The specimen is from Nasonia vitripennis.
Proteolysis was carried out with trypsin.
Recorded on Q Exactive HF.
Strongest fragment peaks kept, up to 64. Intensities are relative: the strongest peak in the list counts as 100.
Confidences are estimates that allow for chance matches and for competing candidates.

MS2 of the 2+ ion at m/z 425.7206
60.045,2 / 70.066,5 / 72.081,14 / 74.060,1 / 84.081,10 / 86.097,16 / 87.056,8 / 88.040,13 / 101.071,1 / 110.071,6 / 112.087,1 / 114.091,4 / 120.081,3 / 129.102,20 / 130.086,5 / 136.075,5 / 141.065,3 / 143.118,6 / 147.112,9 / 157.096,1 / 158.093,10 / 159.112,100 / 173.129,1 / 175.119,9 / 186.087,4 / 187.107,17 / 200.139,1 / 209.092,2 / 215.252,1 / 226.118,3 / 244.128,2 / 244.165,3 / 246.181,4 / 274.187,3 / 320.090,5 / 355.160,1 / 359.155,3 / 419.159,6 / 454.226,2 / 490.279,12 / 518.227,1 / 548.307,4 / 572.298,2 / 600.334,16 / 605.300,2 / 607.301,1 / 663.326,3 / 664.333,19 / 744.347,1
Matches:
* SVGDM[+15.9949]VVK, very high
PTMs: oxidation on M5
Monoisotopic mass: 849.4266 Da
Mass error: +0.0 ppm
Intensity explained: 67%
Bonds covered: 5 of 7
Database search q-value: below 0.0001
Protein match: Presequence protease, mitochondrial (100120144, A0A7M7G4T9)
Position in protein: 931-938
Neutral mass: 849.427 Da
Fragment assignments:
  60.045 a1
  72.081 imm V
  84.081 imm K-NH3
  88.040 imm D
  129.102 y1-H2O
  130.086 y1-NH3
  147.112 y1
  157.096 int(VG)
  159.112 a2
  187.107 b2
  226.118 b3-H2O
  244.128 b3
  246.181 y2
  320.090 int(GDM[+15.9949])
  359.155 b4
  419.159 int(VGDM[+15.9949])
  600.334 y6-CH4SO
  664.333 y6